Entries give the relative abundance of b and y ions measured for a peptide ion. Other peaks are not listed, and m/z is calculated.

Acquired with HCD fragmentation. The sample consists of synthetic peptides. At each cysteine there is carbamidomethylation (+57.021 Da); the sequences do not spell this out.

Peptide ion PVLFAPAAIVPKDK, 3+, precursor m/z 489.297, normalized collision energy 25
[147.113,5] y1
[197.128,40] b2
[244.147,6] y4++
[262.140,5] y2
[293.682,9] y5++
[310.213,13] b3
[350.224,5] y6++
[385.742,10] y7++
[390.235,4] y3
[457.281,6] b4
[469.787,54] y9++
[487.287,100] y4
[505.306,21] y10++
[528.318,35] b5
[578.840,23] y11++
[586.356,38] y5
[625.371,2] b6
[635.382,48] y12++
[660.390,4] b13++
[684.916,10] y13++
[696.408,21] b7
[699.440,22] y6
[767.445,50] b8
[770.477,16] y7
[841.514,8] y8
[880.529,24] b9
[938.567,22] y9
[1009.604,6] y10

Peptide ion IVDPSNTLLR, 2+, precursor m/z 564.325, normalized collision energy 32
[175.119,10] y1
[213.160,16] b2
[288.203,4] y2
[328.187,8] b3
[400.735,19] y7++
[401.287,2] y3
[458.248,3] y8++
[502.335,4] y4
[616.378,7] y5
[703.410,14] y6
[800.462,100] y7
[915.489,51] y8
[1014.558,7] y9

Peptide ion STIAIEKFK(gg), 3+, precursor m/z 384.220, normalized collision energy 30
[131.081,9] y1++
[189.087,86] b2
[261.156,41] y1
[302.171,11] b3
[333.184,11] y4++
[373.208,14] b4
[389.727,9] y5++
[408.224,77] y2
[536.319,66] y3
[665.362,100] y4
[778.446,53] y5
[849.483,66] y6

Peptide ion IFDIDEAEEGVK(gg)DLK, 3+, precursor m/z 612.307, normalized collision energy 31
[147.113,28] y1
[260.197,54] y2
[261.160,49] b2
[358.719,3] y5++
[375.224,32] y3
[376.187,40] b3
[387.229,5] y6++
[451.751,3] y7++
[489.271,3] b4
[551.791,8] y9++
[604.298,7] b5
[616.312,7] y10++
[617.362,63] y4
[673.825,25] y11++
[716.430,17] y5
[730.367,17] y12++
[733.340,12] b6
[773.452,100] y6
[787.881,38] y13++
[804.377,16] b7
[861.415,43] y14++
[902.494,72] y7
[933.420,4] b8
[1031.537,59] y8
[1102.574,48] y9
[1231.616,19] y10
[1346.643,29] y11

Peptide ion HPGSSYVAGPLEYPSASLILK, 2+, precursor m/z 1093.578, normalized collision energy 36
[147.113,25] y1
[235.119,100] b2
[260.197,31] y2
[373.281,16] y3
[477.227,15] b10++
[486.365,10] y4
[533.769,10] b11++
[573.397,11] y5
[598.291,9] b12++
[629.268,3] b6
[644.434,3] y6
[679.822,6] b13++
[728.336,19] b7
[799.373,21] b8
[828.519,33] y8
[856.395,24] b9
[991.582,11] y9
[1020.525,4] b20++
[1066.532,13] b11
[1120.625,4] y10
[1195.574,40] b12
[1358.638,44] b13
[1387.783,11] y13
[1458.820,8] y14

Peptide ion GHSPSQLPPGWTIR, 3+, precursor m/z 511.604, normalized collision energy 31
[175.119,6] y1
[195.088,3] b2
[282.120,9] b3
[297.635,3] b6++
[354.177,3] b7++
[365.206,26] y6++
[389.251,2] y3
[413.732,100] y7++
[466.204,3] b5
[575.330,4] y4
[594.263,31] b6
[632.352,15] y5
[707.347,28] b7
[729.404,85] y6
[738.391,7] y13++
[826.457,72] y7
[939.541,2] y8

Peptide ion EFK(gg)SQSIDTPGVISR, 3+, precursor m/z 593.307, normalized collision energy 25
[262.151,4] y2
[277.118,3] b2
[314.692,69] y6++
[365.216,11] y7++
[375.235,10] y3
[474.303,3] y4
[519.256,7] b3
[525.249,6] b8++
[531.325,20] y5
[575.772,5] b9++
[628.378,100] y6
[729.425,20] y7
[734.347,3] b5
[751.402,12] y13++
[821.379,8] b6
[844.452,58] y8
[934.463,4] b7
[957.536,6] y9
[1044.568,3] y10
[1049.490,5] b8
[1150.537,7] b9

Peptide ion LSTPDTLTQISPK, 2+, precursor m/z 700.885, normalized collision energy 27
[147.113,1] y1
[201.123,6] b2
[244.166,11] y2
[302.171,2] b3
[331.198,16] y3
[444.282,3] y4
[550.303,100] y10++
[572.340,4] y5
[600.827,53] y11++
[673.388,15] y6
[786.472,7] y7
[887.520,12] y8
[1002.547,8] y9
[1099.599,51] y10
[1200.647,5] y11
[1287.679,3] y12

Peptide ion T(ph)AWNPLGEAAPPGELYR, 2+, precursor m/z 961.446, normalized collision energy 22
[175.119,3] y1
[439.138,5] b3
[451.266,4] y3
[553.181,7] b4
[685.359,9] y13++
[734.383,3] y6
[742.381,13] y14++
[763.317,4] b6
[831.436,100] y7
[835.420,9] y15++
[902.473,18] y8
[973.510,11] y9
[1020.419,5] b9
[1091.456,31] b10
[1102.553,4] y10
[1159.574,13] y11
[1369.711,21] y13
[1483.754,10] y14

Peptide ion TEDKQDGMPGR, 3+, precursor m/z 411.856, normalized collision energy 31
[165.100,22] y3++
[175.119,29] y1
[231.098,10] b2
[232.140,12] y2
[329.193,100] y3
[346.124,2] b3
[444.721,4] y8++
[460.234,7] y4
[502.235,6] y9++
[517.255,29] y5
[602.278,2] b5
[632.282,22] y6
[760.341,18] y7
[774.326,11] b7

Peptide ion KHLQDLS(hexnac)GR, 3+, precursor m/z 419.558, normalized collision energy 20
[175.119,4] y1
[232.140,4] y2
[254.156,4] b4++
[266.161,100] b2
[311.669,28] b5++
[368.211,22] b6++
[379.245,45] b3
[507.304,18] b4
[522.252,37] y3
[622.331,58] b5
[635.336,11] y4
[735.415,6] b6
[750.363,6] y5

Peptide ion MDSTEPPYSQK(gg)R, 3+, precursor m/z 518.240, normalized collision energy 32
[175.119,4] y1
[247.075,12] b2
[316.677,2] y4++
[334.107,3] b3
[417.257,5] y2
[435.154,1] b4
[446.735,16] y6++
[495.262,100] y7++
[545.315,8] y3
[564.197,7] b5
[632.347,37] y4
[661.250,4] b6
[758.303,3] b7
[795.411,19] y5
[892.464,30] y6
[989.516,27] y7
[1118.559,1] y8

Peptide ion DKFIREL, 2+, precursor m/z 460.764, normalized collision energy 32
[132.102,2] y1
[244.129,8] b2
[391.198,5] b3
[403.250,7] y6++
[417.246,14] y3
[530.330,35] y4
[660.383,2] b5
[677.398,100] y5